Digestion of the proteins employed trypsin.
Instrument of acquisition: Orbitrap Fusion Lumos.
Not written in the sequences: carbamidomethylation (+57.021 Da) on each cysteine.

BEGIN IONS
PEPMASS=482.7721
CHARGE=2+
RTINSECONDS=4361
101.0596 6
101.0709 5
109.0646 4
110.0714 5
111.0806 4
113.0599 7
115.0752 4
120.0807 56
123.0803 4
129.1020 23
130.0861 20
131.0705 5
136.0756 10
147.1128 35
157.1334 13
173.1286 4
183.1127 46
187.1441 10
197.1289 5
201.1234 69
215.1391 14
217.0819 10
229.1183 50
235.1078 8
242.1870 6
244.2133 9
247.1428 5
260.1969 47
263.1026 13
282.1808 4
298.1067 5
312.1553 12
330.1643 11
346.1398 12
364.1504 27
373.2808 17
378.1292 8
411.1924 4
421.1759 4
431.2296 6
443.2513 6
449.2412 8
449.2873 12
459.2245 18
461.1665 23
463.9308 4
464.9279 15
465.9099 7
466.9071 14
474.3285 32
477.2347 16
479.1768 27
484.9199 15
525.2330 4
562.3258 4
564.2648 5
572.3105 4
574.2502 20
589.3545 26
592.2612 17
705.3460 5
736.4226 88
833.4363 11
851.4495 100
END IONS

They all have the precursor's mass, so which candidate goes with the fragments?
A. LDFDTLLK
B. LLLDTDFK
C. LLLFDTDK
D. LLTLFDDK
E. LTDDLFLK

Option A. Number of matched b and y ions: 10 for A, 2 for B, 2 for C, 2 for D and 6 for E.

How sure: confident
Peaks accounted for: 147.1128 [y1], 260.1969 [y2], 373.2808 [y3], 474.3285 [y4], 589.3545 [y5], 736.4226 [y6], 851.4495 [y7], 229.1183 [b2], 592.2612 [b5], 705.3460 [b6], 129.1020 [y1-H2O], 130.0861 [y1-NH3], 242.1870 [y2-H2O], 833.4363 [y7-H2O], 574.2502 [b5-H2O], 201.1234 [a2], 564.2648 [a5], 187.1441 [internal TL-CO], 197.1289 [internal TL-H2O], 215.1391 [internal TL], 217.0819 [internal DT], 235.1078 [internal DF-CO], 263.1026 [internal DF], 312.1553 [internal DTL-H2O], 330.1643 [internal DTL], 346.1398 [internal FDT-H2O], 364.1504 [internal FDT], 378.1292 [internal DFD], 443.2513 [internal DTLL], 477.2347 [internal FDTL], 479.1768 [internal DFDT], 120.0807 [immonium F]